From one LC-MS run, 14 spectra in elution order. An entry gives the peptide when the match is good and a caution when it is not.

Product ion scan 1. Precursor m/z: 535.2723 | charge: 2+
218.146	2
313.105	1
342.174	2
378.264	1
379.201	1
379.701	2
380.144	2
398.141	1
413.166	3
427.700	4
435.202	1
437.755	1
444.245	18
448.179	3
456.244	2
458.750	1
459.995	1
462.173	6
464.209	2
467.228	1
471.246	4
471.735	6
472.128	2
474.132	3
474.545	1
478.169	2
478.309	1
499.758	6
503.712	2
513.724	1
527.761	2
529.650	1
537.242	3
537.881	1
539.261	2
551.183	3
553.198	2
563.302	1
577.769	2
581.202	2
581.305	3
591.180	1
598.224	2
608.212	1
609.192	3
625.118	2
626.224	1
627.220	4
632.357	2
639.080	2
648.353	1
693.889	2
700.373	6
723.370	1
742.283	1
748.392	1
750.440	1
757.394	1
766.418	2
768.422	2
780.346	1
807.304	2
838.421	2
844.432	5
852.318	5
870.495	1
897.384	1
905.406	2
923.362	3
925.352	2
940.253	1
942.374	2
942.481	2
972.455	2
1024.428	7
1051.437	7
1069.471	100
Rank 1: AGPSGPAGKDGR
Match confidence: probable, 90%
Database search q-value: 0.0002 | Taxon: Homo sapiens | Observed mass: 1068.530 Da
Assignments:
ion	m/z
y7-NH3²⁺	342.174
y8²⁺	379.201
b6	467.228
y10²⁺	471.246
y11²⁺	499.758
y7	700.373
b9	723.370
y8	757.394
b10	838.421
y9	844.432

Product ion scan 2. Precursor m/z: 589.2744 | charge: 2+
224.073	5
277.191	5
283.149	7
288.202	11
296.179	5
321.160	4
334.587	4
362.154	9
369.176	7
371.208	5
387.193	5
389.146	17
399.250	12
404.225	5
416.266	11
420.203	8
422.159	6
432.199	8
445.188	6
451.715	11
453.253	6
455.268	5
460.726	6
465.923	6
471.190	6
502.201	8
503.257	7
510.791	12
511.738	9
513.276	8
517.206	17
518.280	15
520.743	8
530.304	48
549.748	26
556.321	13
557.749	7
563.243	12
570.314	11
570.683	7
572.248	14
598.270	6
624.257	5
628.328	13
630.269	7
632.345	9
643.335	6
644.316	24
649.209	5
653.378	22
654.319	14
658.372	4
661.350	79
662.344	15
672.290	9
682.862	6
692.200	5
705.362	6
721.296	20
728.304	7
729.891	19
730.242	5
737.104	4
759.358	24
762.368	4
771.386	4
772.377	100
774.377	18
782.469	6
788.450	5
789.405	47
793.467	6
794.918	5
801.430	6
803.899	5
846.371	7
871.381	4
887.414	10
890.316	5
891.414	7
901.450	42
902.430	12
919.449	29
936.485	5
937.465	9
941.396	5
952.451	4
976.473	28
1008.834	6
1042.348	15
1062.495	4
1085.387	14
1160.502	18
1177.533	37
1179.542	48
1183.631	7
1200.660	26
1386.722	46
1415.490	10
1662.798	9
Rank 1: DS[Dehydrated]GFQMNQLR
Match confidence: uncertain, 45%
Alternative assignments: D[Dehydrated]SGFQMNQLR (uncertain, 40%)
The fragments leave the site open.
Taxon: Homo sapiens | Observed mass: 1176.534 Da
Assignments for the first candidate:
ion	m/z
y2	288.202
b4	389.146
y3	416.266
y4-NH3	513.276
b5	517.206
y4	530.304
y5-NH3	644.316
y5	661.350
y6-NH3	772.377
y6	789.405
y7-NH3	919.449
y7	936.485
y8-NH3	976.473
y9	1062.495

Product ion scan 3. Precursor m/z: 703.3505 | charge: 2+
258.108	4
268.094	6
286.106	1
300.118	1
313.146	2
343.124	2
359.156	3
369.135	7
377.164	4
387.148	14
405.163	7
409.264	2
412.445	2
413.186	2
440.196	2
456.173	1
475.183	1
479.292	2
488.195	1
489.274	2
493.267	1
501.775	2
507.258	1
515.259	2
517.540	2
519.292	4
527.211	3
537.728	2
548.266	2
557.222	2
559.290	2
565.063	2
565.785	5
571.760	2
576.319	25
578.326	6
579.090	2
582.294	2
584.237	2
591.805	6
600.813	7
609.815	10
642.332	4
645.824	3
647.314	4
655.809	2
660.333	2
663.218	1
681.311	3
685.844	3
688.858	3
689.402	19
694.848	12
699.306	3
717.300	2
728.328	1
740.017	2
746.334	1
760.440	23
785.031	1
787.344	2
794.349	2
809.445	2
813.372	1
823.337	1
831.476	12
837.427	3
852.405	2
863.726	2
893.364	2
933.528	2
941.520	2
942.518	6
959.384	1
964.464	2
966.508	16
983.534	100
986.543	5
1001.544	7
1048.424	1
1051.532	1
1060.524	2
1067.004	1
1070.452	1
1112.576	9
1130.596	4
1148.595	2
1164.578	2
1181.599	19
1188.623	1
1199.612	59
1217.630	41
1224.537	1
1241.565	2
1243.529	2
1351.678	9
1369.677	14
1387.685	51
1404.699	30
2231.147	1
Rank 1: STSES[Dehydrated]TAALGC[Carbamidomethyl]LVK
Match confidence: favoured, 80%
Alternative assignments: STSEST[Dehydrated]AALGC[Carbamidomethyl]LVK (outside chance, 5%); anything else (outside chance, 15%)
The fragments leave the site open.
Observed mass: 1404.686 Da
Assignments for the first candidate:
ion	m/z
b3-H2O	258.108
int(SES[Dehydrated]-H2O)	268.094
int(SES[Dehydrated])	286.106
int(ES[Dehydrated]T)	300.118
a4	377.164
b4-H2O	387.148
b4	405.163
b5-H2O	456.173
y4	519.292
b6-H2O	557.222
y5-NH3	559.290
y5	576.319
y6	689.402
prec-NH3²⁺	694.848
b8	717.300
y7	760.440
y8	831.476
y10-H2O	983.534
y10	1001.544
y11-H2O	1112.576
y11	1130.596
y12-H2O	1199.612
y12	1217.630

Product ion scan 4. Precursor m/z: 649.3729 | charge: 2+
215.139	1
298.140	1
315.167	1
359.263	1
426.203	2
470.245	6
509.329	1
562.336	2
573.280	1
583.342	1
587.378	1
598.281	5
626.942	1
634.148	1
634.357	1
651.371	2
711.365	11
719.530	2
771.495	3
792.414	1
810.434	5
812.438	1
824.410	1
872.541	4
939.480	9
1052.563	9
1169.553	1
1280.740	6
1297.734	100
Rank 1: none found
Observed mass: 1296.731 Da

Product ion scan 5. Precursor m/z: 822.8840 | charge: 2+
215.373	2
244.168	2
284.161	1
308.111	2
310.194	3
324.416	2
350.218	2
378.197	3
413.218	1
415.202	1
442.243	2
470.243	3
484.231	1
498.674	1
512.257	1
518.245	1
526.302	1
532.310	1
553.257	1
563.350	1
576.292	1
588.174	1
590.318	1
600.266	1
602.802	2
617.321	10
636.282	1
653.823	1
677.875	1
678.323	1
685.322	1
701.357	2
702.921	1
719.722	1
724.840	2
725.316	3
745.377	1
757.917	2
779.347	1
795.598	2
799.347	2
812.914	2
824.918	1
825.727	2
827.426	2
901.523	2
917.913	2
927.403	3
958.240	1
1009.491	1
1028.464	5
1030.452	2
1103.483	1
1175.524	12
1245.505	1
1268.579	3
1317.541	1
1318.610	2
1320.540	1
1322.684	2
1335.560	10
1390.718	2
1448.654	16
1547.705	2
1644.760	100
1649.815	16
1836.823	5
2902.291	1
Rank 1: PVLC[Carbamidomethyl]FTQYEESSGK
Match confidence: secure, 99%
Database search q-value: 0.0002 | Taxon: Homo sapiens | Observed mass: 1643.753 Da
Assignments:
ion	m/z
y4	378.197
b4	470.243
b5	617.321
y6	636.282
y7	799.347
y8	927.403
b8	1009.491
y9	1028.464
y10	1175.524
y11-H2O	1317.541
y11	1335.560
y12	1448.654
y13	1547.705
prec	1644.760

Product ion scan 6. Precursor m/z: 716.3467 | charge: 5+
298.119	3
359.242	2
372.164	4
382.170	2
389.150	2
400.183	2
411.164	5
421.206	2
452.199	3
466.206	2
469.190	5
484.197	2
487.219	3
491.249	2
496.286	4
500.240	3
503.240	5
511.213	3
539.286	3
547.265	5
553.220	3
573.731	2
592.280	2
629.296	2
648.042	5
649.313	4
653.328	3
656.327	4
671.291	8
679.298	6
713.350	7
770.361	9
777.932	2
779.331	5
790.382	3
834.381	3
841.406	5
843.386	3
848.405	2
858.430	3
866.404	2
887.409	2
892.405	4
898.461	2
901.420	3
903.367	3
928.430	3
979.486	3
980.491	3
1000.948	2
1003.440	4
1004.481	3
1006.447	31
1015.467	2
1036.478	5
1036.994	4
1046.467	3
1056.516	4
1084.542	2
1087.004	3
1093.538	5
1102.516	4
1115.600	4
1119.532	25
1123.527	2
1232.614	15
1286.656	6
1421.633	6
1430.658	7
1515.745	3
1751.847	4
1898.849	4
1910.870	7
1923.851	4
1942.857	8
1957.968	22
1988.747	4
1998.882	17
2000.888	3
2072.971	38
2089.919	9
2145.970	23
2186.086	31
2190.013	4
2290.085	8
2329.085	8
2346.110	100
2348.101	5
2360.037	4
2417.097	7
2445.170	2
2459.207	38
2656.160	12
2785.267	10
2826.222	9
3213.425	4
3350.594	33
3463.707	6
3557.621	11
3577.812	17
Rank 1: NLNEKDYELLC[Carbamidomethyl]LDGTRK[Carbamidomethyl]PVEEYANC[Carbamidomethyl]HLAR
Match confidence: outside chance, 30%
Alternative assignments: NLNEKDYELLC[Carbamidomethyl]LDGTRKPVE[Carbamidomethyl]EYANC[Carbamidomethyl]HLAR (outside chance, 20%); NLNEKDYELLC[Carbamidomethyl]LDGTRKPVEE[Carbamidomethyl]YANC[Carbamidomethyl]HLAR (outside chance, 20%); anything else (outside chance, 30%)
The fragments leave the site open.
Observed mass: 3576.697 Da
Assignments for the first candidate:
ion	m/z
y3	359.242
int(C[Carbamidomethyl]LD)	389.150
y7²⁺	421.206
y16³⁺	653.328
y5	656.327
y6	770.361
y7	841.406
y16²⁺	979.486
y8	1004.481
b8	1006.447
y17²⁺	1036.994
y18-H2O²⁺	1084.542
y18²⁺	1093.538
b9-NH3	1102.516
b9	1119.532
b10	1232.614
y21²⁺	1286.656
y16	1957.968
y17	2072.971
y18	2186.086
y19-NH3	2329.085
y19	2346.110
b20	2445.170
y20	2459.207
y27	3350.594
y28	3463.707

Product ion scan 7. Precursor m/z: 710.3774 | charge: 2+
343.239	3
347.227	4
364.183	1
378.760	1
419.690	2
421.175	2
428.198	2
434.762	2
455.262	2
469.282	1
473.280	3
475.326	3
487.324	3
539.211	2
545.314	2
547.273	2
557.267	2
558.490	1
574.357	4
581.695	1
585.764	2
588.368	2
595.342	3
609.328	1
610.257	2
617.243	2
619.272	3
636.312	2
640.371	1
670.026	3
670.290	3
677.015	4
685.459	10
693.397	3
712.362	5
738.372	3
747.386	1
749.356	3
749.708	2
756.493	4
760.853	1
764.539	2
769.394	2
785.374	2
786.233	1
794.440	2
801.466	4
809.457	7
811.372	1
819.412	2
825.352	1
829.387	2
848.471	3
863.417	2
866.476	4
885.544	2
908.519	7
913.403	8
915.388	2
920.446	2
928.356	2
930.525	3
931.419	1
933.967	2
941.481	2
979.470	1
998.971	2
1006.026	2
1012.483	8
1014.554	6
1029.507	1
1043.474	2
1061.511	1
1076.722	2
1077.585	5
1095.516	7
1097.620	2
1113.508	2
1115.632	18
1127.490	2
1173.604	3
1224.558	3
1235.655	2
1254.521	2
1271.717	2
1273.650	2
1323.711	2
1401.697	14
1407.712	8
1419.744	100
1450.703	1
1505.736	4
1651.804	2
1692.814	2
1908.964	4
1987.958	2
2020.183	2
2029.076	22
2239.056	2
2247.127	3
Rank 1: PSGTFEQVSQLVK
Match confidence: probable, 85%
Alternative assignments: anything else (outside chance, 15%)
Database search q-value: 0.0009 | Taxon: Homo sapiens | Observed mass: 1418.740 Da
Assignments:
ion	m/z
y4	487.324
y5	574.357
y11-H2O²⁺	609.328
b6	619.272
b8-NH3	829.387
y8	930.525
b10-H2O	1043.474
b10	1061.511
y9	1077.585
y11	1235.655
b12	1273.650
prec	1419.744

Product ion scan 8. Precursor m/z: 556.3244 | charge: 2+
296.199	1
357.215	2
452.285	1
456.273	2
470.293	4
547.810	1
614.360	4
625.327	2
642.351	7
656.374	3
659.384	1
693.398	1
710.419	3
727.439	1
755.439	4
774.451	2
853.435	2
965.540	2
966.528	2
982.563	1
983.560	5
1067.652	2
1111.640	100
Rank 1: RLWWLD[Dehydrated]LK
Match confidence: outside chance, 30%
Alternative assignments: anything else (favoured, 70%)
Observed mass: 1110.634 Da
Assignments:
ion	m/z
y3	357.215
y4-H2O	452.285
b3	456.273
y4	470.293
prec-NH3²⁺	547.810
a4	614.360
b4-NH3	625.327
b4	642.351
y5	656.374
a5	727.439
b5	755.439
b7	965.540
prec	1111.640

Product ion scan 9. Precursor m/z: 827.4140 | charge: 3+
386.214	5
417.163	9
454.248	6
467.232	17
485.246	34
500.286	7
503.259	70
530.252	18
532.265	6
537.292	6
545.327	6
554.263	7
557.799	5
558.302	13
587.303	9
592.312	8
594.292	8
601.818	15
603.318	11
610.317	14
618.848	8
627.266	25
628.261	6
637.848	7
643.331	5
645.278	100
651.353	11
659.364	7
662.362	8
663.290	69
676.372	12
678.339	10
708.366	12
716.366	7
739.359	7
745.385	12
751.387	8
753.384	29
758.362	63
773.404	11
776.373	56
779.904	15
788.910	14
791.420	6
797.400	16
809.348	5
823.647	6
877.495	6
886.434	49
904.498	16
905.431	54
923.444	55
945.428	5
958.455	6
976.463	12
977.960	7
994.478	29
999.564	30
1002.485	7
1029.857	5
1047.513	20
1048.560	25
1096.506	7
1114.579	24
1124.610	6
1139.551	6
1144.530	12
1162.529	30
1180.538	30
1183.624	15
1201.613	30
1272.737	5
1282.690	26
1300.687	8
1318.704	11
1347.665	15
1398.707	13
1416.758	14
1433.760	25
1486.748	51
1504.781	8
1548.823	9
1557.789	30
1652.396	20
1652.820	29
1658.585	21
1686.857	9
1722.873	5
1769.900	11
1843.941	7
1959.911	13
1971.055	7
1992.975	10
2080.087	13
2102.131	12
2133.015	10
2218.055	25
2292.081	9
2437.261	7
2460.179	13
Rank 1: unidentified
Observed mass: 2479.220 Da

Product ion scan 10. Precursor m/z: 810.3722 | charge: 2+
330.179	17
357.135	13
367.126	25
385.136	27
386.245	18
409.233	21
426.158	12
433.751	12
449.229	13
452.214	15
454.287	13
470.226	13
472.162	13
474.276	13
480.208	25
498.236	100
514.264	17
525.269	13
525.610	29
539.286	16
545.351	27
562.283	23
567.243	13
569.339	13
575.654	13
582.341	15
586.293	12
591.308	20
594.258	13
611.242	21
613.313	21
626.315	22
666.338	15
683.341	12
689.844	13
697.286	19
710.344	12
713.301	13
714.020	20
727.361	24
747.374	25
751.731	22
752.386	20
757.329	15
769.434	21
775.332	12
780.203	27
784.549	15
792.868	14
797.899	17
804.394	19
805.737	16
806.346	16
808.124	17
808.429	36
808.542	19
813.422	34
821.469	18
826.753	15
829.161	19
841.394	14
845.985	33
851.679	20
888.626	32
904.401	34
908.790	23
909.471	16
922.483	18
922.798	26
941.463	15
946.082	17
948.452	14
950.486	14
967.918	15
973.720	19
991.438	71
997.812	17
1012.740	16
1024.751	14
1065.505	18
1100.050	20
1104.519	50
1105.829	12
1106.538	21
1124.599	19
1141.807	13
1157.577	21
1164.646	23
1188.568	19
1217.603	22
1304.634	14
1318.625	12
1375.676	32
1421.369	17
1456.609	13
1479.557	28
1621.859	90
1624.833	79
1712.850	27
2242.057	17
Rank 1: EDASLLSFMQGYMK
Match confidence: secure, 99%
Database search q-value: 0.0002 | Taxon: Homo sapiens | Observed mass: 1618.730 Da
Assignments:
ion	m/z
b4-H2O	385.136
y4	498.236
y6	757.329
y7	904.401
y8	991.438
y9	1104.519
y10	1217.603
y11	1304.634
y12	1375.676
b13-NH3	1456.609

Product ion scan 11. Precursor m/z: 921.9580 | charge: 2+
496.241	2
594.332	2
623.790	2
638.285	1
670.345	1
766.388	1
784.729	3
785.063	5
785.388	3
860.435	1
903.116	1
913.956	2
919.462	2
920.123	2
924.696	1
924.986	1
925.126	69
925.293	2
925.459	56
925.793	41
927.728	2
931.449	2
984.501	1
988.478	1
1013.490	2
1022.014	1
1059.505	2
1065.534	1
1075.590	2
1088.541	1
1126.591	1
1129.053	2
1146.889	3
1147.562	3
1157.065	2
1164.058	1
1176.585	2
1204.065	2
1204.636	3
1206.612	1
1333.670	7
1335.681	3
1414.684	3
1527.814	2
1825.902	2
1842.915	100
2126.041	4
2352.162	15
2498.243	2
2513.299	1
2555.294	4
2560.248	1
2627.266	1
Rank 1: WELLNQAQEHFGKDK
Match confidence: favoured, 75%
Alternative assignments: anything else (outside chance, 25%)
Observed mass: 1841.901 Da
Assignments:
ion	m/z
y5	594.332
b6-H2O	766.388
y7	860.435
y8	988.478
y9	1059.505
y12	1414.684
y13	1527.814
prec	1842.915

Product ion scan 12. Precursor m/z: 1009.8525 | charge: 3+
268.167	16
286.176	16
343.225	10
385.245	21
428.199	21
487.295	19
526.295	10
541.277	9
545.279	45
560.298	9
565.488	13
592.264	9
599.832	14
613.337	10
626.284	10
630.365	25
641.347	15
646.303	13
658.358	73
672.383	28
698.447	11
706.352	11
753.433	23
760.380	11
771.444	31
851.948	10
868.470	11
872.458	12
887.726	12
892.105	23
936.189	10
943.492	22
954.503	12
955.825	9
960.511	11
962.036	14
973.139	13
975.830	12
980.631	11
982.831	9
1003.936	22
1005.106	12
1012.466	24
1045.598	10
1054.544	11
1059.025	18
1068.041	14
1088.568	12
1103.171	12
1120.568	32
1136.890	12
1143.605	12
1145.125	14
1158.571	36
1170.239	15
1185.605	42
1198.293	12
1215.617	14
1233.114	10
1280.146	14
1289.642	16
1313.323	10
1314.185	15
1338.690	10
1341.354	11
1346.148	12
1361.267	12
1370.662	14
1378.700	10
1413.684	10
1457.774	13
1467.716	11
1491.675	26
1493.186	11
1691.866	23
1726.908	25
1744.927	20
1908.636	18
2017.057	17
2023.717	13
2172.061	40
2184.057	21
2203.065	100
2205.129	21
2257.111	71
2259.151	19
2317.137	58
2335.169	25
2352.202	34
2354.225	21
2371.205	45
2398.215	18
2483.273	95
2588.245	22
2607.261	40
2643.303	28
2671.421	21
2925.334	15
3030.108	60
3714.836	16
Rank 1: ATLVC[Carbamidomethyl]LISDFYPGAVTVAWKADGSPVK[Hex]
Match confidence: outside chance, 35%
Alternative assignments: anything else (favoured, 65%)
Observed mass: 3026.536 Da
Assignments:
ion	m/z
b3-H2O	268.167
b3	286.176
b4	385.245
b5	545.279
a6	630.365
b6	658.358
b7-H2O	753.433
b7	771.444
y17²⁺	954.503
b20-NH3²⁺	1088.568
b10	1120.568
y21²⁺	1185.605
y22-H2O²⁺	1233.114
y16-H2O	1726.908
y16	1744.927
y20	2257.111
y21-H2O	2352.202
y22	2483.273
y23	2643.303

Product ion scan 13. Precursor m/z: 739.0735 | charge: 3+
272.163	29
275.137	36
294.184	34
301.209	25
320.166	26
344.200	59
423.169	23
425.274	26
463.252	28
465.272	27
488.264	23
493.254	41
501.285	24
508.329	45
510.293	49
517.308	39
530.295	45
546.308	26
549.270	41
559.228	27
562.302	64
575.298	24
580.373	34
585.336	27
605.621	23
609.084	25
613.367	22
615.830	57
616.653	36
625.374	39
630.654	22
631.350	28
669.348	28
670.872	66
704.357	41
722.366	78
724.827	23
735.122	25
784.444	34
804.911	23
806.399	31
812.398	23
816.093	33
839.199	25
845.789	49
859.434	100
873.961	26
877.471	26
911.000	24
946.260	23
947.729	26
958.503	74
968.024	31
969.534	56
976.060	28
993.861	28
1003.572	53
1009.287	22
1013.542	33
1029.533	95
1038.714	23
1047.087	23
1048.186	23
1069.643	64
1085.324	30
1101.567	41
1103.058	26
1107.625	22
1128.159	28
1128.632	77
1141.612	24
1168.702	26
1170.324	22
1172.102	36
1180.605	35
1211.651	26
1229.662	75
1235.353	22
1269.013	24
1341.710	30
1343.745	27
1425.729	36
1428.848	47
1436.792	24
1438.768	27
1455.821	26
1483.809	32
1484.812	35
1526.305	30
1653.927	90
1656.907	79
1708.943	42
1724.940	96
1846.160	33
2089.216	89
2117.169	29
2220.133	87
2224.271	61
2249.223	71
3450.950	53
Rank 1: PFVFAPTLLTVAVHFEEVAK
Match confidence: secure, 98%
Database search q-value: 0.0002 | Taxon: Homo sapiens | Observed mass: 2214.199 Da
Assignments:
ion	m/z
int(TVA)	272.163
b3	344.200
int(PTLL)	425.274
b5	562.302
y5	575.298
y6-H2O	704.357
y6	722.366
y7	859.434
y8	958.503
y9	1029.533
y11-H2O	1211.651
y11	1229.662
y13-NH3	1438.768
y13	1455.821
y15	1653.927
y16	1724.940

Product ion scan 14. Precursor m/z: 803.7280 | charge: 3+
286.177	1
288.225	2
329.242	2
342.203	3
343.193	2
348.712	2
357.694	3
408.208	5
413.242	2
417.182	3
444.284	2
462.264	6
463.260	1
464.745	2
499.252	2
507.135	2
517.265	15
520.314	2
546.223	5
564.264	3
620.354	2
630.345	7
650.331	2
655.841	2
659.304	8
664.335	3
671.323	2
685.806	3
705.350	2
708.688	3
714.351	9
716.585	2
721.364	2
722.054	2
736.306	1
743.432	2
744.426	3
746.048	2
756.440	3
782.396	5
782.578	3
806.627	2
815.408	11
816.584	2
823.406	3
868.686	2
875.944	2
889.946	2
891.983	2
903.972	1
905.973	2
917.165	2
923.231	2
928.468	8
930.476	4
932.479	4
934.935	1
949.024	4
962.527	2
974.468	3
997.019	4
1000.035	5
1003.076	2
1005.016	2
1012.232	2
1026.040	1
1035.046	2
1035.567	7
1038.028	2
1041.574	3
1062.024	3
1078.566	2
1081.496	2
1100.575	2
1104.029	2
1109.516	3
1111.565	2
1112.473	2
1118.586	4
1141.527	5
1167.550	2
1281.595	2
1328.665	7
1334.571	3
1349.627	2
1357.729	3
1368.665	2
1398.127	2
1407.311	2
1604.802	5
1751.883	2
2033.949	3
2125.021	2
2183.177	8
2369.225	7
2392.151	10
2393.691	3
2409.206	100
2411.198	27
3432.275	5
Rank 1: [Carbamyl]-MLEEIMKYEASILTHDSSIR
Match confidence: probable, 85%
Alternative assignments: anything else (outside chance, 15%)
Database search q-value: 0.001 | Taxon: Homo sapiens | Observed mass: 2408.162 Da
Assignments:
ion	m/z
y7²⁺	408.208
b3	417.182
y4	462.264
y8²⁺	464.745
b4	546.223
y12-H2O²⁺	655.841
b5	659.304
y6	714.351
y7	815.408
y15²⁺	875.944
y8	928.468
y16²⁺	932.479
b16²⁺	974.468
y17²⁺	997.019
y9	1041.574
b8	1081.496
b19-NH3²⁺	1109.516
y10-NH3	1111.565
b10	1281.595
y12	1328.665

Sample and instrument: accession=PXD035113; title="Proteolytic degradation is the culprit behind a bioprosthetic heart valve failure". The biological material was derived from Homo sapiens. Digestion protease: trypsin. Instrument | maXis.